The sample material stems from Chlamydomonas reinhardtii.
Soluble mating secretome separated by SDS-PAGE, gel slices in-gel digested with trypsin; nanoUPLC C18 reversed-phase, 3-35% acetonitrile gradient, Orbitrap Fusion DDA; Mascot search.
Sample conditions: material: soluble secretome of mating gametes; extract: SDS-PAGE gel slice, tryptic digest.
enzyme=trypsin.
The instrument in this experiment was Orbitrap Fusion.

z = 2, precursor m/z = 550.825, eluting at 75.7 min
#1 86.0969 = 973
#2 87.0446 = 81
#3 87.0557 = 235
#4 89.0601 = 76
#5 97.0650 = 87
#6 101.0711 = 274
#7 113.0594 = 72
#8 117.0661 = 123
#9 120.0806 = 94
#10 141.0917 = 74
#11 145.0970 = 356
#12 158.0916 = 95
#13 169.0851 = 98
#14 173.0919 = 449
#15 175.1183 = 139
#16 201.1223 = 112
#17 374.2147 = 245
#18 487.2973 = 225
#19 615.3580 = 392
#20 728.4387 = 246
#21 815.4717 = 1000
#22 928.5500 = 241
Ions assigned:
175.12,y(1)+
374.21,y(3)+
487.30,y(4)+
615.36,y(5)+
728.44,y(6)+
815.47,y(7)+
928.55,y(8)+
173.09,b(2)+
158.09,y(1)-NH3+
145.10,a(2)+
201.12,int(IS)
86.10,imm L/I
101.07,imm Q
Possible identities: {"TAISLQLAQR": "firm, 99%"}
Formula: C47H85N15O15
Matched intensity: 83%
Bond coverage: 7 of 9
Taxon: Chlamydomonas reinhardtii
Observed mass: 1099.635 Da